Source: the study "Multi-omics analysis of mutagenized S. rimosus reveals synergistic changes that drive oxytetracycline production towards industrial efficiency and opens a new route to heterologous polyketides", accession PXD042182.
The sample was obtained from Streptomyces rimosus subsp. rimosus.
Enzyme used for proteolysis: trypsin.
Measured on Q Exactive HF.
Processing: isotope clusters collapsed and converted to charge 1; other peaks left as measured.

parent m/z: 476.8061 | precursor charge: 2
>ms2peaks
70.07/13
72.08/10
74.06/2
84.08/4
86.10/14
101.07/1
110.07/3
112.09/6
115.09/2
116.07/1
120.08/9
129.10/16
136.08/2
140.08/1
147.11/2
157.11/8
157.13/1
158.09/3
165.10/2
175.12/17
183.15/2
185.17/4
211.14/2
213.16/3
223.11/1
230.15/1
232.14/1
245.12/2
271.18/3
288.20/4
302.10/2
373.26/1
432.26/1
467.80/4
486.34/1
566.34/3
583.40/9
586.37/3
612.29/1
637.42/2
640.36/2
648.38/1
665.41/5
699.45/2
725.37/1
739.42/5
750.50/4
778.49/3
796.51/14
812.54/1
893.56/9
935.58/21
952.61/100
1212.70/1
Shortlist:
1) RPIAAGVLR (prob. 99%)
Calculated monoisotopic mass: 951.5978 Da
Error: -0.1 ppm
Share of listed intensity explained: 65%
Cleavages seen: 6 of 8
From protein: Pentachlorophenol 4-monooxygenase (pcpB4, A0ABY3YST9)
Species: Streptomyces rimosus
Precursor neutral mass: 951.598 Da
Stretches of unproven order: A4-G6
Assignments: precursor 952.61 | y1 175.12 | L/I immonium 86.10 | y8 796.51 | P immonium 70.07 | V immonium 72.08 | y1-H2O 157.11 | R-NH3 immonium 112.09 | b7 665.41 | precursor-H2O^2 467.80 | y2 288.20 | a8 750.50 | b8 778.49 | y1-NH3 158.09 | y6 586.37 | y2-NH3 271.18 | b6 566.34 | a7 637.42 | y7 699.45 | b7-NH3 648.38